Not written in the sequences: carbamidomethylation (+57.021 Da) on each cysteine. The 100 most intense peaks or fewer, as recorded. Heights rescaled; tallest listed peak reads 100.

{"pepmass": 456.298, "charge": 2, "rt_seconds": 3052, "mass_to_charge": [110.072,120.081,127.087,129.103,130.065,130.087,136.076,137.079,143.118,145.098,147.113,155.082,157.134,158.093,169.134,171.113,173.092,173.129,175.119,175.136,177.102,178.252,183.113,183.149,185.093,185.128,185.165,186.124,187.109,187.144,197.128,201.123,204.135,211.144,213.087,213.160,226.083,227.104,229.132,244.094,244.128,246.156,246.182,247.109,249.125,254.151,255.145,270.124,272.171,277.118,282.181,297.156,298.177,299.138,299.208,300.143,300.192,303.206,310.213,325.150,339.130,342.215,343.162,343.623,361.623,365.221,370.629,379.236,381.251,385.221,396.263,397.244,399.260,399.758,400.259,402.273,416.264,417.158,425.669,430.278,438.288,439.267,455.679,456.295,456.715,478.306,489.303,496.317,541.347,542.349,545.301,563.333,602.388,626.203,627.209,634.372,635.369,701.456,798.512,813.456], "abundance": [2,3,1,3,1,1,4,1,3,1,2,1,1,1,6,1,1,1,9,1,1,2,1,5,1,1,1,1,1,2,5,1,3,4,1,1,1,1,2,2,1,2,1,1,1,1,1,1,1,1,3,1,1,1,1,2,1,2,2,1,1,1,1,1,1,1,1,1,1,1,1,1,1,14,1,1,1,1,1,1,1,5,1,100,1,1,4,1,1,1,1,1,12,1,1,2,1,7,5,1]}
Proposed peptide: IPVISVVGK, 99%
Molecular formula: C43H78N10O11
Theoretical neutral mass: 910.5852 Da
Matched intensity: 27%
Bond coverage: 8 of 8
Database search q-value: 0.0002
Order not shown by the fragments: none
What each peak is: y(1)-H2O (129.103) | y(1)-NH3 (130.087) | y(1) (147.113) | a(2) (183.149) | y(2)-H2O (186.124) | y(2)-NH3 (187.109) | y(2) (204.135) | b(2) (211.144) | internal VIS-H2O (282.181) | internal VIS (300.192) | y(3) (303.206) | b(3) (310.213) | internal PVIS (397.244) | internal VISV (399.260) | y(8)(2+) (399.758) | y(8)(2+)+i (400.259) | y(4) (402.273) | y(5) (489.303) | internal PVISV (496.317) | y(6) (602.388) | y(7) (701.456) | y(8) (798.512)

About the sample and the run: This sample is of Moorella thermoacetica ATCC 39073 origin. The sample: strain: ATCC 39073. The proteins were cleaved with trypsin. Spectra from Orbitrap Fusion Lumos, fragmentation method HCD.